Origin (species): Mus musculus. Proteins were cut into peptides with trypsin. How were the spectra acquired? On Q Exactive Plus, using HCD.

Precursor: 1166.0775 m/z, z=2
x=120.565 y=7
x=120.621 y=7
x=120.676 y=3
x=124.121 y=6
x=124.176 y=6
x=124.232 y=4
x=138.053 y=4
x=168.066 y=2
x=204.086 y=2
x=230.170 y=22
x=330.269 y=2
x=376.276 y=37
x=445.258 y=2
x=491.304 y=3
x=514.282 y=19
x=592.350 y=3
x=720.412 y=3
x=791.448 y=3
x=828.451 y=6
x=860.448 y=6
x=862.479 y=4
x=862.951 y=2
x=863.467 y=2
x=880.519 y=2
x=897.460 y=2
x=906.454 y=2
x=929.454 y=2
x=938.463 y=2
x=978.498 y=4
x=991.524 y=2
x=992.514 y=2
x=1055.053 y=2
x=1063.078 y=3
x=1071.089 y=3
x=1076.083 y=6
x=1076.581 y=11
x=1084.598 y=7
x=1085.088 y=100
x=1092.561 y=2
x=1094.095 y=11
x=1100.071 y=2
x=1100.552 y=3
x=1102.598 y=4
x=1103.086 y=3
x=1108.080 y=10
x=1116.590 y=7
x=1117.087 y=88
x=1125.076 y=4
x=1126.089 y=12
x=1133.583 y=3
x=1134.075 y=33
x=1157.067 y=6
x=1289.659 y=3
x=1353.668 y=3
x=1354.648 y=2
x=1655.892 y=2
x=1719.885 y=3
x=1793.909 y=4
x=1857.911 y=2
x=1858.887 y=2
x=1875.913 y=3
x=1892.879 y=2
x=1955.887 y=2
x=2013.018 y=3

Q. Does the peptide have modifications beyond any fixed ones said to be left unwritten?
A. Yes. Reportable: a TMT 6/10/11-plex tag on the N-terminus, phosphorylation on S3, oxidation on M9 and a TMT 6/10/11-plex tag on K17.

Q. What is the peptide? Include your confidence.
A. (tmt)-SQS(ph)PLRGGM(ox)TEAAQTDK(tmt)
Reliability: secure

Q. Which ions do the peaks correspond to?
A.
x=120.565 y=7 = ?
x=120.621 y=7 = ?
x=120.676 y=3 = ?
x=124.121 y=6 = ?
x=124.176 y=6 = ?
x=124.232 y=4 = ?
x=138.053 y=4 = ?
x=168.066 y=2 = ?
x=204.086 y=2 = ?
x=230.170 y=22 = cleaved tag
x=330.269 y=2 = ?
x=376.276 y=37 = y1
x=445.258 y=2 = b2
x=491.304 y=3 = y2
x=514.282 y=19 = b3-H3PO4
x=592.350 y=3 = y3
x=720.412 y=3 = y4
x=791.448 y=3 = y5
x=828.451 y=6 = y14-CH4SO^2
x=860.448 y=6 = y14^2
x=862.479 y=4 = y6
x=862.951 y=2 = ?
x=863.467 y=2 = ?
x=880.519 y=2 = b6-H3PO4
x=897.460 y=2 = ?
x=906.454 y=2 = ?
x=929.454 y=2 = b16-H3PO4^2
x=938.463 y=2 = ?
x=978.498 y=4 = b6
x=991.524 y=2 = y7
x=992.514 y=2 = ?
x=1055.053 y=2 = ?
x=1063.078 y=3 = ?
x=1071.089 y=3 = ?
x=1076.083 y=6 = ?
x=1076.581 y=11 = ?
x=1084.598 y=7 = ?
x=1085.088 y=100 = ?
x=1092.561 y=2 = b8
x=1094.095 y=11 = ?
x=1100.071 y=2 = ?
x=1100.552 y=3 = ?
x=1102.598 y=4 = ?
x=1103.086 y=3 = ?
x=1108.080 y=10 = ?
x=1116.590 y=7 = ?
x=1117.087 y=88 = p-H3PO4^2
x=1125.076 y=4 = ?
x=1126.089 y=12 = ?
x=1133.583 y=3 = ?
x=1134.075 y=33 = p-CH4SO^2
x=1157.067 y=6 = p-H2O^2
x=1289.659 y=3 = y11-CH4SO
x=1353.668 y=3 = y11
x=1354.648 y=2 = ?
x=1655.892 y=2 = y14-CH4SO
x=1719.885 y=3 = y14
x=1793.909 y=4 = ?
x=1857.911 y=2 = b16-H3PO4
x=1858.887 y=2 = ?
x=1875.913 y=3 = ?
x=1892.879 y=2 = ?
x=1955.887 y=2 = b16
x=2013.018 y=3 = ?

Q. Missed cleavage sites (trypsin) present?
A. Count: 1. Location: after R6.

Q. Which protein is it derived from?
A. BAG family molecular chaperone regulator 3 (Bag3, Q9JLV1), residues 136 to 152.

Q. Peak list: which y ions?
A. y1, y2, y3, y4, y5, y6, y7, y11 and y14.

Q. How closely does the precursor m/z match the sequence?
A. The theoretical m/z is 1166.0744, which gives an error of +2.6 ppm.